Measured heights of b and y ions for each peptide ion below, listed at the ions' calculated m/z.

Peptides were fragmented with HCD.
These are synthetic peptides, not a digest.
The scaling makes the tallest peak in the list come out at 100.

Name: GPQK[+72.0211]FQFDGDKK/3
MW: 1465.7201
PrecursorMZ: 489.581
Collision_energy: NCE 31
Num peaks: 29
138.1075 12 y2^2
147.1128 37 y1
155.0815 33 b2
195.6210 1 y3^2
224.1317 11 y4^2
242.1317 11 b4^2
275.2078 91 y2
281.6452 17 y5^2
283.1401 32 b3
315.6659 5 b5^2
355.1794 14 y6^2
379.6952 3 b6^2
390.2347 7 y3
419.2087 1 y7^2
447.2562 75 y4
483.2562 85 b4
492.7429 9 y8^2
510.7429 1 b8^2
562.2831 89 y5
592.8010 21 y9^2
630.3246 60 b5
656.8303 6 y10^2
660.8146 1 b11^2
705.3566 2 y11^2
709.3515 100 y6
758.3832 23 b6
837.4101 10 y7
905.4516 1 b7
984.4785 7 y8

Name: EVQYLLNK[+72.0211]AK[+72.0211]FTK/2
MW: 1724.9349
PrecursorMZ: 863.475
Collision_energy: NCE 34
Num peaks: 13
147.1128 31 y1
229.1183 21 b2
248.1605 34 y2
357.1768 85 b3
395.2289 58 y3
520.2402 31 b4
595.3450 76 y4
666.3821 69 y5
866.4982 37 y6
980.5411 82 y7
1093.6252 100 y8
1206.7092 52 y9
1369.7726 36 y10

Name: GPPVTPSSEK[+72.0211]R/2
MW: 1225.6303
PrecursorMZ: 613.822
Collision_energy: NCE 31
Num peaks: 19
155.0815 88 b2
175.1190 48 y1
252.1343 27 b3
351.2027 15 b4
375.2350 11 y2
438.7247 3 y7^2
452.2504 17 b5
504.2776 2 y3
536.7853 8 y9^2
549.3031 1 b6
585.3117 9 y10^2
591.3097 3 y4
678.3417 6 y5
723.3672 1 b8
775.3945 100 y6
876.4421 52 y7
975.5106 13 y8
1052.5259 1 b10
1072.5634 79 y9

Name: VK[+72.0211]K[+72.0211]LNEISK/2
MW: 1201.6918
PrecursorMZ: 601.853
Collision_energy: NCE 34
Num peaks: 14
147.1128 15 y1
234.1448 34 y2
300.1918 38 b2
347.2289 14 y3
428.7424 1 b6^2
476.2715 9 y4
500.3079 20 b3
552.3190 40 y8^2
590.3144 26 y5
613.3920 4 b4
703.3985 70 y6
856.4775 6 b6
903.5146 100 y7
1103.6306 19 y8

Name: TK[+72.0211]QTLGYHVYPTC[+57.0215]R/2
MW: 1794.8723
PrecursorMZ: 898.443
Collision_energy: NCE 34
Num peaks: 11
175.1190 41 y1
302.1711 100 b2
430.2296 56 b3
531.2773 19 b4
576.7664 10 y9^2
644.3614 6 b5
864.4462 9 b7
1001.5051 45 b8
1100.5735 51 b9
1152.5255 47 y9
1263.6368 26 b10

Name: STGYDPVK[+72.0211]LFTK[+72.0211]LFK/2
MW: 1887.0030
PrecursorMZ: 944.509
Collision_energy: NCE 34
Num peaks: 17
147.1128 27 y1
189.0870 57 b2
246.1084 23 b3
294.1812 47 y2
407.2653 20 y3
524.1987 20 b5
584.8525 8 y8^2
607.3813 40 y4
682.9130 26 y10^2
708.4291 53 y5
740.4265 22 y11^2
855.4974 78 y6
968.5815 77 y7
1168.6976 78 y8
1267.7660 19 y9
1364.8188 100 y10
1479.8457 20 y11

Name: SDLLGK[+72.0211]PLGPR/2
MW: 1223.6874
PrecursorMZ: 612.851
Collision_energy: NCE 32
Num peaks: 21
175.1190 7 y1
203.0663 16 b2
316.1503 49 b3
329.1932 9 y3
370.2267 1 y6^2
398.7374 2 y7^2
429.2344 5 b4
442.2773 9 y4
455.2794 4 y8^2
486.2558 3 b5
511.8215 1 y9^2
539.3300 69 y5
569.3350 2 y10^2
686.3719 2 b6
739.4461 12 y6
783.4247 1 b7
796.4676 100 y7
896.5088 1 b8
909.5516 36 y8
1022.6357 5 y9
1137.6626 1 y10

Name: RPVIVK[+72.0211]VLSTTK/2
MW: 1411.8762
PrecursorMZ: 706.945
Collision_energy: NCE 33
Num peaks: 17
147.1128 100 y1
248.1605 66 y2
349.2082 31 y3
383.2527 63 b6^2
432.7869 41 b7^2
436.2402 43 y4
489.3289 19 b8^2
532.8450 11 b9^2
549.3243 20 y5
648.3926 11 y6
765.4981 35 b6
864.5665 66 b7
977.6506 47 b8
1064.6826 34 b9
1165.7303 36 b10
1256.7825 19 y11
1266.7780 22 b11

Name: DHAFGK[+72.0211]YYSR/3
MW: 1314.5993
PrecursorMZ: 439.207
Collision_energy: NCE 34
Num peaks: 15
175.1190 35 y1
213.1108 2 y3^2
253.0931 85 b2
262.1510 46 y2
294.6425 1 y4^2
324.1302 91 b3
425.2143 98 y3
471.1987 23 b4
528.2201 19 b5
571.2511 5 b9^2
588.2776 100 y4
728.3362 21 b6
788.3937 2 y5
845.4152 1 y6
891.3995 1 b7

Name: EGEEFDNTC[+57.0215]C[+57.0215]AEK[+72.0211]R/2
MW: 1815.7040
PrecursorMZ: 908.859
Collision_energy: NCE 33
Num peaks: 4
175.1190 35 y1
187.0713 69 b2
316.1139 100 b3
445.1565 30 b4

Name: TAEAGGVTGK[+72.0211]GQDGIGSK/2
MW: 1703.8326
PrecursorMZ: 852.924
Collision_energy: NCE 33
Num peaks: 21
147.1128 9 y1
173.0921 49 b2
234.1448 9 y2
291.1663 30 y3
302.1347 39 b3
404.2504 6 y4
461.2718 33 y5
487.2147 10 b6
576.2988 14 y6
586.2831 6 b7
651.3021 6 b14^2
687.3308 6 b8
761.3788 61 y8
961.4949 11 y9
1018.5164 46 y10
1119.5641 100 y11
1218.6324 15 y12
1275.6539 18 y13
1332.6754 38 y14
1403.7125 19 y15
1532.7551 6 y16

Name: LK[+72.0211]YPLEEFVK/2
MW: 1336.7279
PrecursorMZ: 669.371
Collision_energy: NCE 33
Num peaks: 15
147.1128 11 y1
246.1812 4 y2
314.2074 77 b2
393.2496 11 y3
431.2395 11 y7^2
477.2708 13 b3
512.7711 1 y8^2
522.2922 13 y4
651.3348 14 y5
764.4189 9 y6
816.4502 1 b6
861.4716 100 y7
945.4928 1 b7
1024.5350 83 y8
1224.6511 5 y9